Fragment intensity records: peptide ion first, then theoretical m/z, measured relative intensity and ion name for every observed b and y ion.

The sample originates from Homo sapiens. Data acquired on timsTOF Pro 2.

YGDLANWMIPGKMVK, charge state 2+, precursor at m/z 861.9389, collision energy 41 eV
246.181 57 y2
336.119 52 b3
377.222 43 y3
449.203 26 b4
520.240 41 b5
634.283 57 b6
659.391 100 y6
772.475 40 y7
820.362 48 b7
903.515 50 y8
951.403 28 b8
1064.487 28 b9
1089.595 12 y9
1203.638 40 y10
1274.675 33 y11

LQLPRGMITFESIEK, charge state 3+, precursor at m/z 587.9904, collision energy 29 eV
242.150 89 b2
276.155 78 y2
355.234 67 b3
427.219 46 y7^2
577.792 71 y10^2
605.314 13 y5
704.369 100 y12^2
752.383 51 y6
760.911 71 y13^2
796.450 49 b7
824.940 63 y14^2
853.430 43 y7
909.534 43 b8

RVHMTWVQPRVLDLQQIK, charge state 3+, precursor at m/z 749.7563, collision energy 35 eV
313.166 98 b5^2
393.236 64 b3
478.792 71 y8^2
519.769 100 b8^2
629.398 43 y5
752.422 14 b12^2
809.935 56 b13^2
811.403 47 b6
910.472 30 b7
930.507 6 b15^2
994.536 47 b16^2
1038.530 45 b8
1046.080 40 y17^2
1051.078 71 b17^2

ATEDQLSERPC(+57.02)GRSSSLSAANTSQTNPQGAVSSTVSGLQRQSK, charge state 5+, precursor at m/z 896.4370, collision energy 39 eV
417.162 38 b4
501.788 57 y9^2
545.220 36 b5
646.363 27 y5
658.304 80 b6
752.908 46 y15^2
759.447 56 y6
816.937 48 y16^2
865.463 100 y17^2
922.485 79 y18^2
973.008 60 y19^2
981.453 55 b18^2
1016.971 52 b19^2
1037.038 38 y20^2
1052.490 67 b20^2
1080.554 60 y21^2
1109.511 47 b21^2
1160.035 47 b22^2
1203.551 36 b23^2
1267.580 63 b24^2
1318.104 42 b25^2

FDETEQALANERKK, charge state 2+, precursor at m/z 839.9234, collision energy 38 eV
275.208 100 y2
622.235 45 b5
674.394 86 y5
745.432 97 y6
858.516 80 y7
929.553 45 y8
1057.611 66 y9

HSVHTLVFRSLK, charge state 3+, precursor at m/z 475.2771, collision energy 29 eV
225.098 16 b2
260.197 44 y2
281.640 38 b5^2
324.167 68 b3
338.182 41 b6^2
347.229 32 y3
375.237 29 y6^2
387.716 77 b7^2
461.226 51 b4
461.251 16 b8^2
503.330 61 y4
539.301 44 b9^2
550.832 46 y9^2
562.273 31 b5
582.817 11 b10^2
600.367 27 y10^2
639.359 41 b11^2
643.883 60 y11^2
650.398 100 y5
675.357 21 b6
749.467 83 y6
774.426 77 b7
862.551 75 y7
921.494 28 b8
963.599 68 y8
1100.657 19 y9

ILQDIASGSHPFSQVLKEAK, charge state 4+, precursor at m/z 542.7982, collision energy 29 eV
227.175 65 b2
347.193 61 y3
451.769 76 y8^2
470.261 39 b4
475.287 46 y4
560.293 40 b11^2
573.830 60 y10^2
588.372 22 y5
642.359 48 y11^2
687.440 10 y6
714.386 19 y13^2
741.373 54 b14^2
757.902 60 y14^2
793.420 100 y15^2
798.436 9 b8
849.962 72 y16^2
885.468 57 b9
902.531 38 y8
907.476 91 y17^2
971.505 43 y18^2
1146.652 44 y10